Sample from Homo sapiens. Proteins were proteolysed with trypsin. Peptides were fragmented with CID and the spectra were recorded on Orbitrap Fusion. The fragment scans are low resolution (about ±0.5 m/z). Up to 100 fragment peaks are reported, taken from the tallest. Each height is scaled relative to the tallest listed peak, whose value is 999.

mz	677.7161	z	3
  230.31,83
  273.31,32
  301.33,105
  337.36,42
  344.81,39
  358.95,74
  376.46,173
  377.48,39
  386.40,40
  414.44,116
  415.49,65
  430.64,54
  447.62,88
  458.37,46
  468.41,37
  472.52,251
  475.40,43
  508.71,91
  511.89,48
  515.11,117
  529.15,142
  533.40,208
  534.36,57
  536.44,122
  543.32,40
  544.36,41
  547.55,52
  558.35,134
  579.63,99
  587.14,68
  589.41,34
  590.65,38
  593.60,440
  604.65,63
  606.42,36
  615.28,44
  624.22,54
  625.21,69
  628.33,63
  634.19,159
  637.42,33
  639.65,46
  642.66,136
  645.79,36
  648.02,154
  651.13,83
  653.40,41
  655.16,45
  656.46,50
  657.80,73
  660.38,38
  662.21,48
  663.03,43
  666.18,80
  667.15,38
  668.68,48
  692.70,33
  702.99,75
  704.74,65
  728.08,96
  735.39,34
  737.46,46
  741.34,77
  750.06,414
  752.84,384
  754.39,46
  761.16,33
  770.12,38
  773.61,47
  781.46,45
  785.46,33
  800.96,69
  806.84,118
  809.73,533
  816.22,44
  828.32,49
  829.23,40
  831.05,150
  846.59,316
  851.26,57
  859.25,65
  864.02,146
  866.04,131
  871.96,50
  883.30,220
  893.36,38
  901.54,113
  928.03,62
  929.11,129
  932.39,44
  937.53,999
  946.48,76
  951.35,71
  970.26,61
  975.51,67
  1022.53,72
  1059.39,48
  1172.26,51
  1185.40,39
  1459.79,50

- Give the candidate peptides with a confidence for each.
    [+229.1629]-K[+229.1629]ELNIEPTDLMNR (99%)

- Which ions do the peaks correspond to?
  593.60 (b6++), 750.06 (b9++), 846.59 (y7), 472.52 (b4++), 533.40 (y4), 529.15 (b5++), 929.11 (b12++), 806.84 (b10++), 975.51 (y8), 534.36 (y4 13C), 692.70 (b8++)

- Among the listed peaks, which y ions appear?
  y4, y7 and y8.

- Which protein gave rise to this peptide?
  cGMP-specific 3',5'-cyclic phosphodiesterase (PDE5A, O76074), residues 795 to 807.